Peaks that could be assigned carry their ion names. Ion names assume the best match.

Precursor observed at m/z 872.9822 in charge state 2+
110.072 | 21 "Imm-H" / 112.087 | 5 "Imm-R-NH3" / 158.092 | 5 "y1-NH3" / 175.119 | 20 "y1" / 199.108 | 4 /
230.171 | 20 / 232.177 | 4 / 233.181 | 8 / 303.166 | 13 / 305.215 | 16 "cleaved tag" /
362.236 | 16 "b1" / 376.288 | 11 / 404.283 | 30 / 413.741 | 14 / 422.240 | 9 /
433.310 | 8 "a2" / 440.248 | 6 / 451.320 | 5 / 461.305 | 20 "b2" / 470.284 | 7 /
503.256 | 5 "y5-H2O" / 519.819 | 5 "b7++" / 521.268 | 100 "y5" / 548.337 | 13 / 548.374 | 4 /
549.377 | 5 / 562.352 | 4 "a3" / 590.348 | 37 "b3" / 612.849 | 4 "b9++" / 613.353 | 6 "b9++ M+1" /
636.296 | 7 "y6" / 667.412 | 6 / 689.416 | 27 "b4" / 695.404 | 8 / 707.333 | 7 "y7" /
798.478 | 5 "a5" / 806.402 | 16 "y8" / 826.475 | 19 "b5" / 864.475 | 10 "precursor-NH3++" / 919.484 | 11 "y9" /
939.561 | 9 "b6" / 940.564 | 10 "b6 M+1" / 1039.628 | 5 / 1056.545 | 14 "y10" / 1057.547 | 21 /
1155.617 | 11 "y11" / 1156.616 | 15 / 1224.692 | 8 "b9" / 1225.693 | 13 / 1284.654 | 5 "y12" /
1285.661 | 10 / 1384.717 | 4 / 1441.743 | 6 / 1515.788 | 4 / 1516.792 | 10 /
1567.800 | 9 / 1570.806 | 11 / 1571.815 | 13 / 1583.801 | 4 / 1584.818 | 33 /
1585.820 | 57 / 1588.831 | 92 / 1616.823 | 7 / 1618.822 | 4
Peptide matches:
1. [TMTpro]-GVEVHIVADATSSR | confident
Modified residues: a TMTpro tag on the N-terminus | Calculated monoisotopic mass: 1743.9440 Da | Precursor error: +3.3 ppm | Cleavages seen: 10 of 13 | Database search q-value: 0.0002 | Source protein: Isochorismatase domain-containing protein 1 (ISOC1, Q96CN7) | Position in protein: 227-240 | Species: Homo sapiens | Neutral mass: 1743.950 Da | Order taken from the database: A10-S13

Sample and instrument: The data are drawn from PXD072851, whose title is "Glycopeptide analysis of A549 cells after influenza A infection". Recorded for this sample: organism: Homo sapiens; influenza A virus; strain: A549; material: cells; fraction: F13. Protein cleavage by trypsin. Which fragmentation method? HCD.